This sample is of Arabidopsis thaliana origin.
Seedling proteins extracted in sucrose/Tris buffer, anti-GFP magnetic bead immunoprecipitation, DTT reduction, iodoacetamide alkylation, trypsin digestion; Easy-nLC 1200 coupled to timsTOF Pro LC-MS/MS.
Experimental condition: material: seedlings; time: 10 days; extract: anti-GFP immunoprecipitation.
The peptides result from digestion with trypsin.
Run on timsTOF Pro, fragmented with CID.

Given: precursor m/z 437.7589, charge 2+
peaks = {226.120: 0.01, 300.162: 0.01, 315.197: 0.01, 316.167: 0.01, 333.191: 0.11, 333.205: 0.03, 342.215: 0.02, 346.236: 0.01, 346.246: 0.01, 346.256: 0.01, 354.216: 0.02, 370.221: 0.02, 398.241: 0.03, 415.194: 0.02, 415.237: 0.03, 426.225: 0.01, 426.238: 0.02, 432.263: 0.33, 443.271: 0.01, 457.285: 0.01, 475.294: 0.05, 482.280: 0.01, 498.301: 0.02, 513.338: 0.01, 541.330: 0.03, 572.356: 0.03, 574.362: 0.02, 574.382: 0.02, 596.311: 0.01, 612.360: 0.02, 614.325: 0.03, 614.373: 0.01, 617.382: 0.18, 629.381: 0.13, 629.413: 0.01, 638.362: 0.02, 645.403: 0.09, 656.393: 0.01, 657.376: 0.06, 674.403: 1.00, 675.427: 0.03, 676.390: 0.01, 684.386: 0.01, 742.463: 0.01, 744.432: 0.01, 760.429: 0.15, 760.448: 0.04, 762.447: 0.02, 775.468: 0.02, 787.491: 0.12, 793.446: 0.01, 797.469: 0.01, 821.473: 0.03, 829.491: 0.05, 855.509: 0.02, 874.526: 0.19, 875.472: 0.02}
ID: SLGK[Carbamidomethyl]VGTR
Confidence in the match: 0.90
Other contenders: nothing close
Monoisotopic mass: 873.5032 Da; Cleavages seen: 5 of 7; Protein's organism: Bos taurus; Neutral mass: 873.503 Da
Peak annotations: y3-NH3 = 316.17; y3 = 333.19; y4-NH3 = 415.24; b4-NH3 = 426.24; y4 = 432.26; b4 = 443.27; y5 = 617.38; y6-H2O = 656.39; y6-NH3 = 657.38; y6 = 674.40; y7 = 787.49; precursor = 874.53